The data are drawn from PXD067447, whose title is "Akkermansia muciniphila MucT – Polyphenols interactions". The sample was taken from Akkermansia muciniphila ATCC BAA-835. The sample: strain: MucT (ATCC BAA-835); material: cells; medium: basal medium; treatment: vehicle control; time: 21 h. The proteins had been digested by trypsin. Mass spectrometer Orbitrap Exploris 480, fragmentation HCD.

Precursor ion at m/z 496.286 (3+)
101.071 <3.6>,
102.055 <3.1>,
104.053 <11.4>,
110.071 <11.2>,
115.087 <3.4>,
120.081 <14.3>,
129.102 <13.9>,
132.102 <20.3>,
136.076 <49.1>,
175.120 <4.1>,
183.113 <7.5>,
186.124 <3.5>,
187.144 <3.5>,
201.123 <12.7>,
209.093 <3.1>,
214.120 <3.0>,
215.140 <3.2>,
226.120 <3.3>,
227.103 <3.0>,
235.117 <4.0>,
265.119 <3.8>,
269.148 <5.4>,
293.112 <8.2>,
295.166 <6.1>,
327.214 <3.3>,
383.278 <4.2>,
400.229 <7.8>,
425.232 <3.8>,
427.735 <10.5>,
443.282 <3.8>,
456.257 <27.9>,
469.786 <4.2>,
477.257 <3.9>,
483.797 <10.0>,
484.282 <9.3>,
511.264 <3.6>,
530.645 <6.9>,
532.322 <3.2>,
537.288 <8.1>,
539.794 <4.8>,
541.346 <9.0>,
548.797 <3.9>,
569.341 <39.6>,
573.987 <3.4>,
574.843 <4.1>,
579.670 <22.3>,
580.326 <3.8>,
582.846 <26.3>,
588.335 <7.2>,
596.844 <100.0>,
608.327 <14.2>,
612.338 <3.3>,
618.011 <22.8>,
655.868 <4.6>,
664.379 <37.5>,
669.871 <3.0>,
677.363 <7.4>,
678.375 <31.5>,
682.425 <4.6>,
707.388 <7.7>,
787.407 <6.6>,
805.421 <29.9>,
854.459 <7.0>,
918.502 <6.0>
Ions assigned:
m/z 132.102: y1 +L
m/z 295.166: y2 +Y
m/z 677.363: y5 +RPE
m/z 805.421: y6 +Q
m/z 918.502: y7 +L
m/z 327.214: b3 +RVA
m/z 456.257: b4 +E
m/z 569.341: b5 +L
m/z 682.425: b6 +L
m/z 483.797: b8++ +QR
m/z 532.322: b9++ +P
m/z 596.844: b10++ +E
m/z 678.375: b11++ +Y
m/z 787.407: y6-H2O
m/z 120.081: b2-NH3++
m/z 588.335: b10-NH3++
m/z 541.346: a5
m/z 209.093: int(PE-H2O)
m/z 227.103: int(PE)
m/z 265.119: int(EY-CO)
m/z 293.112: int(EY)
m/z 511.264: int(QRPE)
m/z 101.071: immonium Q
m/z 102.055: immonium E
m/z 136.076: immonium Y
Assignment: RVAELLQRPEYL
P(correct): 0.99
Modifications: none | Theoretical neutral mass: 1485.8304 Da | Intensity explained: 56% | Protein match: Dihydrolipoamide acetyltransferase component of pyruvate dehydrogenase complex (Amuc_0885, B2UQI3) | Location: 413-424 | Precursor neutral mass: 1485.836 Da | Order taken from the database: R1-A3